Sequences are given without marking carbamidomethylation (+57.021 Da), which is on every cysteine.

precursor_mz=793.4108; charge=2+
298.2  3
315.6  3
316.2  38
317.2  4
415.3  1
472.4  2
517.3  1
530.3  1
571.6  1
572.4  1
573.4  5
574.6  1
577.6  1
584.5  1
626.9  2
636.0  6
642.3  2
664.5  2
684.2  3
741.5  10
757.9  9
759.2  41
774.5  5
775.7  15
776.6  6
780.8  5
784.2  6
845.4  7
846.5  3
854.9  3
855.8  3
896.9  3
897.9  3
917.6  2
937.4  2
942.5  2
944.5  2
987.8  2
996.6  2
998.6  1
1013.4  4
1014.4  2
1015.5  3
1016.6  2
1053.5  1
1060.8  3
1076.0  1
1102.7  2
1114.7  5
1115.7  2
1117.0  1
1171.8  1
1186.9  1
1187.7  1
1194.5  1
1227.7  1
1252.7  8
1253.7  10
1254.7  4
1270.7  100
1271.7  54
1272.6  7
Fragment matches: {"y3": 316.2, "y5": 472.4, "y6": 573.4, "y9": 845.4, "y10": 944.5, "y11": 1015.5, "y13": 1271.7, "b6": 642.3, "b7": 741.5, "b10": 1013.4, "b11": 1114.7, "b13": 1270.7, "b13-18": 1252.7, "b13-17 or y13-18": 1253.7, "y6+i": 574.6, "y9+i": 846.5, "b10+i": 1014.4, "y11+i": 1016.6, "b11+i": 1115.7, "y13+i": 1272.6}
Plausible peptides:
1. (carb)-EAAQKAVNSATGVPTV	60%
2. EAAQK(carb)AVNSATGVPTV	25%
3. anything else	15%
Positional isomers that this scan does not fully resolve.

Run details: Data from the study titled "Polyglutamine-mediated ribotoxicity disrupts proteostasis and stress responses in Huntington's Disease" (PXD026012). Species listed for the study: Homo sapiens and Mus musculus. Recorded for this sample: method: CID, ion trap MS/MS peak list (MaxQuant). Protein digestion was performed with trypsin. Fragment masses are of low resolution, good to about 0.5 m/z.